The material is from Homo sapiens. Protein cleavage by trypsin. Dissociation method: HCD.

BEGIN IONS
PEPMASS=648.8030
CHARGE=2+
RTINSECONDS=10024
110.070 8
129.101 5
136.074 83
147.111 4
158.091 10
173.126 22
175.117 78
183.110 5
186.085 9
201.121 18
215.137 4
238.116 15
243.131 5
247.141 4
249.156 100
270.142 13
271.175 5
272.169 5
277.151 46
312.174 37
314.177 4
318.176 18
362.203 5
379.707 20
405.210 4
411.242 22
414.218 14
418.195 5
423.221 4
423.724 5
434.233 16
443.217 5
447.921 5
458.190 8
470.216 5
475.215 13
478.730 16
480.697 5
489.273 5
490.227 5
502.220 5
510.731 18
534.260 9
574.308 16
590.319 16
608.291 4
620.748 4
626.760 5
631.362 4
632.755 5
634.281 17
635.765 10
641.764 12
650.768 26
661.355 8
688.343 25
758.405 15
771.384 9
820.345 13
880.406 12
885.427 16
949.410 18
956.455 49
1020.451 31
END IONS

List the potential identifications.
YLANM(ox)NYVHR
Estimated probability: 90%

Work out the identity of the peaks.
H immonium = 110.070, Y immonium = 136.074, y1-NH3 = 158.091, y1 = 175.117, internal-AN = 186.085, a2 = 249.156, b2 = 277.151, y2 = 312.174, y3 = 411.242, y6^2 = 418.195, y7-CH4SO^2 = 443.217, y7^2 = 475.215, y8-CH4SO^2 = 478.730, y8-NH3^2 = 502.220, y8^2 = 510.731, y4 = 574.308, y5 = 688.343, y6-CH4SO = 771.384, y7-CH4SO = 885.427, y8-CH4SO = 956.455, y8 = 1020.451

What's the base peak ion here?
That peak, m/z 249.156, is a2: the first 2 residues (YL), charge 1+, minus CO.

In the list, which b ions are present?
b2.

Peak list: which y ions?
y1, y2, y3, y4, y5, y6, y7 and y8.

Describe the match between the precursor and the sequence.
The computed m/z is 648.8113; the error is therefore -12.8 ppm.